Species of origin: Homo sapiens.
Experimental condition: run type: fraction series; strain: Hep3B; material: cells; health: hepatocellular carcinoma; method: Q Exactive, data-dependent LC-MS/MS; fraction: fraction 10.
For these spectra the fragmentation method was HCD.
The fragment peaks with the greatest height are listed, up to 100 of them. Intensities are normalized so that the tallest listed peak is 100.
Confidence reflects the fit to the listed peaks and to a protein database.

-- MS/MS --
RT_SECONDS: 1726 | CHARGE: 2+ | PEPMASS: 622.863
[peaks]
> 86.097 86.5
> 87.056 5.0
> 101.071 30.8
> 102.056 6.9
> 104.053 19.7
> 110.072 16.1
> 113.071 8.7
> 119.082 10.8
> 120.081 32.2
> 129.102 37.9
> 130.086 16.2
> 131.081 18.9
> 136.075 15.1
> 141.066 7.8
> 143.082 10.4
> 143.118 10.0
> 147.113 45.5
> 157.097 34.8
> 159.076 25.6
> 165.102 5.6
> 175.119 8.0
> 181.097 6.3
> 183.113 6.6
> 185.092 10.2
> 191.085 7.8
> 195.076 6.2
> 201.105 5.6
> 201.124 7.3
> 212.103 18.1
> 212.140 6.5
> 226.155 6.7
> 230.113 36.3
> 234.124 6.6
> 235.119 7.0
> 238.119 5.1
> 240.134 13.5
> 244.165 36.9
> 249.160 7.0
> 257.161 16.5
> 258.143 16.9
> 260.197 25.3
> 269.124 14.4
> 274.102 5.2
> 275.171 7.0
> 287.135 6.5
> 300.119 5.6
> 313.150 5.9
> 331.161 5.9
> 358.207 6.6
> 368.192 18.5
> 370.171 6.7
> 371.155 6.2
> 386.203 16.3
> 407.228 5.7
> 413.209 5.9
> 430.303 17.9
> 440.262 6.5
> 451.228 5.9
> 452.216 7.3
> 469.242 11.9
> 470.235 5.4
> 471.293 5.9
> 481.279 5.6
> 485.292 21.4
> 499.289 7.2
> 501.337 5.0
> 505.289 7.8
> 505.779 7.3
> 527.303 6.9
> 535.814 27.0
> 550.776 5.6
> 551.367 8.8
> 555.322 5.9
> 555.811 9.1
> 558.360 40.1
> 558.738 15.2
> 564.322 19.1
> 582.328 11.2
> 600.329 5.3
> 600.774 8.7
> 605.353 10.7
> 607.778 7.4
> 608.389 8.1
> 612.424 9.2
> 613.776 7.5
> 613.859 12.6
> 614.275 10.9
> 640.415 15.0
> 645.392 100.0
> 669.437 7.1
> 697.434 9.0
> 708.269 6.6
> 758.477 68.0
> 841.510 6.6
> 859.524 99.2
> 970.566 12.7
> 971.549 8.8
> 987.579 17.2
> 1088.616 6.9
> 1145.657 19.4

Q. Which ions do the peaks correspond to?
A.
- 147.113: y1+
- 260.197: y2+
- 430.303: y4+
- 501.337: y5+
- 558.360: y6+
- 645.392: y7+
- 758.477: y8+
- 859.524: y9+
- 987.579: y10+
- 1145.657: y12+
- 157.097: b2+
- 258.143: b3+
- 386.203: b4+
- 600.329: b6+
- 130.086: y1-NH3+
- 841.510: y9-H2O+
- 485.292: y10-H2O++
- 535.814: y11-H2O++
- 564.322: y12-H2O++
- 240.134: b3-H2O+
- 368.192: b4-H2O+
- 469.242: b5-H2O+
- 582.328: b6-H2O+
- 129.102: a2+
- 358.207: a4+
- 613.859: precursor-H2O++
- 131.081: GT-CO internal
- 141.066: GT-H2O internal
- 159.076: GT internal
- 183.113: LS-H2O internal
- 201.124: LS internal
- 212.103: TQ-H2O internal
- 230.113: TQ internal
- 269.124: GTQ-H2O internal
- 287.135: GTQ internal
- 313.150: TQT-H2O internal
- 331.161: TQT internal
- 86.097: L/I immonium
- 101.071: Q immonium

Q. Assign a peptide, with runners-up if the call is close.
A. VGTQTLSGAGLLK
Match probability: 99%

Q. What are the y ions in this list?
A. y1, y2, y4, y5, y6, y7, y8, y9, y10 and y12.